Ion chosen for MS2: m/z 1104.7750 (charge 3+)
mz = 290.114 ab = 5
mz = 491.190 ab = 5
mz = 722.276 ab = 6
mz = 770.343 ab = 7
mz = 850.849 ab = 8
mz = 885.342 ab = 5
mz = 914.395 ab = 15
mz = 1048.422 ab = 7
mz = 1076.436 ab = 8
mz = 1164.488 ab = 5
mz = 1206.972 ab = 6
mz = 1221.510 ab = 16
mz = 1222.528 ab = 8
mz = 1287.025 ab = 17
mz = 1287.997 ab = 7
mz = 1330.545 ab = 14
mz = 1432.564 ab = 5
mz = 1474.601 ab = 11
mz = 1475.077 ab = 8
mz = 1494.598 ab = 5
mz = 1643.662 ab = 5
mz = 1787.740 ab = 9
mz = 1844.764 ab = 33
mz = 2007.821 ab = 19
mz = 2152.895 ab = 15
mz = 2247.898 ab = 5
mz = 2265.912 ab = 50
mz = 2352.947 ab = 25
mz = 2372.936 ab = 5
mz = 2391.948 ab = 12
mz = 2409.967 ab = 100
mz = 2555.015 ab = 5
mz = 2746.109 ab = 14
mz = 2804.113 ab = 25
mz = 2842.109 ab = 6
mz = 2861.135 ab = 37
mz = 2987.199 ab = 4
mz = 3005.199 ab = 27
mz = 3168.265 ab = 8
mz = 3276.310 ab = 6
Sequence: GSYGSGGSSYGSGGGSYGSGGGGGGHGSYGSGSSSGGYR, confident
Modifications: none
Chemical formula: C133H186N44O57
Calculated mass: 3311.3008 Da
Error: +0.7 ppm
Intensity explained: 85%
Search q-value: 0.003
From protein: Keratin, type II cytoskeletal 1 (KRT1, P04264)
Protein's organism: Homo sapiens
Order taken from the database: G1-S2, S5-G6, G7-S8, G15-S16, G21-H26, S28-Y29, G30-S31, G32-S35, G36-R39
Annotated peaks: y29 at 2409.967 | y27 at 2265.912 | b35 at 2861.135 | y22 at 1844.764 | y36 at 3005.199 | y33 at 2804.113 | y28 at 2352.947 | y23 at 2007.821 | y30^2 at 1287.025 | y13 at 1221.510 | y10 at 914.395 | y31^2 at 1330.545 | y29-H2O at 2391.948 | y35^2 at 1474.601 | y21 at 1787.740 | y25^2 at 1076.436 | y37 at 3168.265 | y20^2 at 850.849 | y8 at 770.343 | b9-H2O at 722.276 | y27-H2O at 2247.898 | b6-H2O at 491.190 | y30-H2O at 2555.015 | y12 at 1164.488 | b10-H2O at 885.342 | b3-H2O at 290.114 | y19 at 1643.662 | y36-NH3^2 at 1494.598 | y36-H2O at 2987.199

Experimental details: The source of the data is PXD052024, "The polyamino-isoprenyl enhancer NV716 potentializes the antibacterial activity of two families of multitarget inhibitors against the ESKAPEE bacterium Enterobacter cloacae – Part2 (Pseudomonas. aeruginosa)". The biological material was derived from Pseudomonas aeruginosa BWHPSA046. Lysate (1 mg/mL) incubated with CyC32yne 200 µM or DMSO overnight; click reaction with desthiobiotin-PEG3-azide; acetone precipitation; streptavidin enrichment; in-gel trypsin digestion; nanoLC-MS/MS on Q Exactive Plus (HCD). The protein sample was treated with trypsin for digestion. Recorded on Q Exactive Plus. Fragment m/z values are singly charged equivalents where a charge could be assigned, and as recorded otherwise.